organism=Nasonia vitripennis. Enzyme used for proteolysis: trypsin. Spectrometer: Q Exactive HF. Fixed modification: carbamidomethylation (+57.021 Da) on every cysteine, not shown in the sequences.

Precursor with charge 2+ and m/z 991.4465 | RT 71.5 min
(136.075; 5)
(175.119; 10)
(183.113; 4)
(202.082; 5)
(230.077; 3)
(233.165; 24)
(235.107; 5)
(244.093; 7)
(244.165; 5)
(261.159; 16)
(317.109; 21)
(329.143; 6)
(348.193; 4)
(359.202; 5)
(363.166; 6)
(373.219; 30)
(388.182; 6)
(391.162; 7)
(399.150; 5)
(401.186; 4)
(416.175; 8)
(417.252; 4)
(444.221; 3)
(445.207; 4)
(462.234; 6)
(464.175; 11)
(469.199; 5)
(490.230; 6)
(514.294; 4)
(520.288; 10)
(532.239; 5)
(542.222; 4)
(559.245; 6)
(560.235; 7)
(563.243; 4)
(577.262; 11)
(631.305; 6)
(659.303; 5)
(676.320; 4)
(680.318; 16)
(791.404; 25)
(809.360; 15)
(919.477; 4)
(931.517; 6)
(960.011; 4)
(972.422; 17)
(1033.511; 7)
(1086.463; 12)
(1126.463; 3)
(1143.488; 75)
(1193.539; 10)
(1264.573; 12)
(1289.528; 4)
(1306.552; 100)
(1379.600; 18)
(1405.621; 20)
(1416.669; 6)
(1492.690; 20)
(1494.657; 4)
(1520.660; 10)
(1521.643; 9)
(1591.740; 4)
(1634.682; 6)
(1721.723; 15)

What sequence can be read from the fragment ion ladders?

Since the precursor at m/z 991.4465 has charge 2+, its neutral mass is 1980.878 Da.

y ions read from the C-terminal end; the starting point is water plus a proton (19.018):
y1 175.119: +156.101 = R
y3 373.219: +198.100 = possibly P + T
y4 520.288: +147.069 = F
y5 680.318: +160.030 = C(+57.02)
y6 809.360: +129.042 = E
y7 972.422: +163.062 = Y
y8 1086.463: +114.041 = N
y9 1143.488: +57.025 = G
y10 1306.552: +163.064 = Y
y11 1405.621: +99.069 = V
y12 1520.660: +115.039 = D
y14 1721.723: +201.063 = possibly N + S
Whole peptide (MH+) minus the last y ion: 260.16 = possibly F + L/I

b series (read from the N-terminus; start 1.007, a proton):
b2 261.159: +260.152 = possibly F + L/I
b3 348.193: +87.034 = S
b4 462.234: +114.041 = N
b5 577.262: +115.028 = D

These steps get as far as [260.152]SNDVYGNYECF[198.100]R, leaving the gaps open.

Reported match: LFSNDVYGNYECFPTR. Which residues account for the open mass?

Gap 260.152 -> LF (260.152)
Gap 198.100 -> PT (198.100)
Total: 1980.868 Da calculated, 1980.878 Da from the precursor.

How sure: 0.90
Ions assigned: y1 at 175.119 | y3 at 373.219 | y4 at 520.288 | y5 at 680.318 | y6 at 809.360 | y7 at 972.422 | y8 at 1086.463 | y9 at 1143.488 | y10 at 1306.552 | y11 at 1405.621 | y12 at 1520.660 | y13 at 1634.682 | y14 at 1721.723 | b2 at 261.159 | b3 at 348.193 | b4 at 462.234 | b5 at 577.262 | y9-NH3 at 1126.463 | y9-H2O++ at 563.243 | y10-NH3 at 1289.528 | b4-H2O at 444.221 | b4-NH3 at 445.207 | b5-H2O at 559.245 | b5-NH3 at 560.235 | b6-NH3 at 659.303 | a2 at 233.165 | SN internal at 202.082 | ND internal at 230.077 | FS internal at 235.107 | SND internal at 317.109 | NDV internal at 329.143 | SNDV internal at 416.175 | FSND internal at 464.175 | immonium Y at 136.075